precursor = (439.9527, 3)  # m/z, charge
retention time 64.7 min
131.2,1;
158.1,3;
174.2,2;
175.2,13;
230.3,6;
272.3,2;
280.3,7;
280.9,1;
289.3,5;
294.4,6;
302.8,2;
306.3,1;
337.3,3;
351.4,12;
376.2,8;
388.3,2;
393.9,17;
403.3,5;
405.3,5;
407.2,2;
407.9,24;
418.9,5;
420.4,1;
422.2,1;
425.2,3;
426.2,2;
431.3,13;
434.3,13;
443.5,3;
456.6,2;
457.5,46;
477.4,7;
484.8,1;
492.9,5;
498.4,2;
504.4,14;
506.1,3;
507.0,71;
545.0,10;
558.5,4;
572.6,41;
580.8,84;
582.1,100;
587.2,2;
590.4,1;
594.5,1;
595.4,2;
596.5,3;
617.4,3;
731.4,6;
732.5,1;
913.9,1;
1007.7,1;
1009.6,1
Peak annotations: 175.2 (y1); 405.3 (y3); 504.4 (y4); 617.4 (y5); 731.4 (y6); 294.4 (b1^2); 351.4 (b2^2); 407.9 (b3^2); 457.5 (b4^2); 507.0 (b5^2); 572.6 (b6^2); 158.1 (y1-NH3); 289.3 (y2-NH3); 434.3 (prec-H2O^3); 732.5 (y6 M+1)
Proposed peptide: [TMT6plex]-K[TMT6plex]NLVVMR
Match probability: 0.99
Alternative assignments: none
Modifications: a TMT 6/10/11-plex tag on the N-terminus and a TMT 6/10/11-plex tag on K1; Molecular formula: C53[13C]8H110N14[15N]2O13S; Monoisotopic mass: 1316.8368 Da; Explained intensity: 45%; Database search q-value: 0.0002; Protein: Nucleolar protein 56 (PAPYR_10545, A0ABQ8UBD6); Protein positions: 1231-1237; Species: Paratrimastix pyriformis; Order taken from the database: none

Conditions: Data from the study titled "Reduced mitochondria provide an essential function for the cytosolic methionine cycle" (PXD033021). The specimen is from Paratrimastix pyriformis. The sample: material: cells; tmt channels: differential centrifugation subcellular fractions (LOPIT). The enzyme used for digestion was trypsin. Instrument and fragmentation method: Orbitrap Fusion, CID. Fragment masses are of low resolution, good to about 0.5 m/z.